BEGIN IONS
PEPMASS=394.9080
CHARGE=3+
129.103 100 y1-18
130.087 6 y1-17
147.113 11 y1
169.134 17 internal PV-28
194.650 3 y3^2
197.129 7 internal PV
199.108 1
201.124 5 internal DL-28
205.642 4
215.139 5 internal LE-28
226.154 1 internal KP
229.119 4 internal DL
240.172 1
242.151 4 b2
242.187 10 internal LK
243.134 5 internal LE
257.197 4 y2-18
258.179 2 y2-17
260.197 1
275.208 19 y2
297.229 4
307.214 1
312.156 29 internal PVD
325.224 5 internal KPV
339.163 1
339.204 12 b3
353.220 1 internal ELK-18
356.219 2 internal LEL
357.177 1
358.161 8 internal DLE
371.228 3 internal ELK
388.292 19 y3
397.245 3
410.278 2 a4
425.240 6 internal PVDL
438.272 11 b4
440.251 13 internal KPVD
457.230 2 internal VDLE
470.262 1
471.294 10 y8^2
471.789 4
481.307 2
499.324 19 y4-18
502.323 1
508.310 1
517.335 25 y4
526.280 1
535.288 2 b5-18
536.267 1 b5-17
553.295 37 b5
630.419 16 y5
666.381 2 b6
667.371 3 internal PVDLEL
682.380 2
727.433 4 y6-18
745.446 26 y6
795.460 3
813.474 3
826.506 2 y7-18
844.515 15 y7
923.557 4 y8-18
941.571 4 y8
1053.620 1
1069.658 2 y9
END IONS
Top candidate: (ac)-AKPVDLELKK [99%]
Calculated mass: 1181.7020 Da | Explained intensity: 93% | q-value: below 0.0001 | Precursor neutral mass: 1181.702 Da

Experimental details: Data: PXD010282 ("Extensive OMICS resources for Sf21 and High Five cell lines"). Organisms in this study: Spodoptera frugiperda and Trichoplusia ni. Experimental condition: strain: High Five; material: cells; extract: tryptic peptides, high pH reversed-phase prefractionated; method: MaxQuant Andromeda peak list, HCD FTMS. Digestion: trypsin. Peaks come from MaxQuant's processed lists, in which most multiply charged fragments are given as 1+.